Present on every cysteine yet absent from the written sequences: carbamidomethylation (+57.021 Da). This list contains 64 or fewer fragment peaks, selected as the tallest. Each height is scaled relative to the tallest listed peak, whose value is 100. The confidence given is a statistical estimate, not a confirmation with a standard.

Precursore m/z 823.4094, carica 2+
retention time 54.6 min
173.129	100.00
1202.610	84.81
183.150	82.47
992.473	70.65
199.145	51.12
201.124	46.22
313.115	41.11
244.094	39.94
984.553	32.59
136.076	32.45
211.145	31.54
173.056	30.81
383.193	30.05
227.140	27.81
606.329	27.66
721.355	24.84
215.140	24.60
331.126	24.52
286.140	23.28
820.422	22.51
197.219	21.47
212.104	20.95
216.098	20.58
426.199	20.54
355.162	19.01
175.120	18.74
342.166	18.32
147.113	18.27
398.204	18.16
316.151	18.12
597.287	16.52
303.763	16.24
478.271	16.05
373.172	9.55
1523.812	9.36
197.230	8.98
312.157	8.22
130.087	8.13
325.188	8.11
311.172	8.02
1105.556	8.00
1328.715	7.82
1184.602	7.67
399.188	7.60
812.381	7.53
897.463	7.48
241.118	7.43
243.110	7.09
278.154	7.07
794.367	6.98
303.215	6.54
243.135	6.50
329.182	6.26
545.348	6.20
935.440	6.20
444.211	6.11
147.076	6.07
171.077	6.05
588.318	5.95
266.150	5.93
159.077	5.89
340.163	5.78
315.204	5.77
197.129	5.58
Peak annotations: 147.113: y1+ +K, 278.154: y2+ +M, 478.271: y4+ +SL, 606.329: y5+ +Q, 721.355: y6+ +D, 820.422: y7+ +V, 992.473: y9+ +GD, 1105.556: y10+ +I, 1202.610: y11+ +P, 201.124: b2+ +SL, 316.151: b3+ +D, 373.172: b4+ +G, 444.211: b5+ +A, 130.087: y1-NH3+, 588.318: y5-H2O+, 1184.602: y11-H2O+, 355.162: b4-H2O+, 426.199: b5-H2O+, 173.129: a2+, 173.056: internal DG, 183.150: internal PI-CO, 211.145: internal PI, 216.098: internal QS, 244.094: internal DQ, 286.140: internal LDG, 311.172: internal QSL-H2O, 313.115: internal DQS-H2O, 329.182: internal QSL, 331.126: internal DQS, 383.193: internal PIGD, 597.287: internal PIGDVD
Rank 1: SLDGAPIGDVDQSLMK [confident]
Mods: none
Chemical formula: C69H116N18O26S
Calculated mass: 1644.8029 Da
Error: +0.8 ppm
Matched intensity: 67%
Bonds covered: 12 of 15
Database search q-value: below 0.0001
Protein match: Protein 4.1 (EPB41L2, A0A3Q2LMX0)
Residues: 542-557
Protein's organism: Equus caballus
Precursor neutral mass: 1644.804 Da

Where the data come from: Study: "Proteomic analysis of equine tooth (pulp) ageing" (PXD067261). The sample comes from Equus caballus. Recorded for this sample: material: dental pulp of cheek tooth; extract: guanidine hydrochloride extract. Digestion enzyme: trypsin. The mass spectrometer used for acquisition was Q Exactive HF.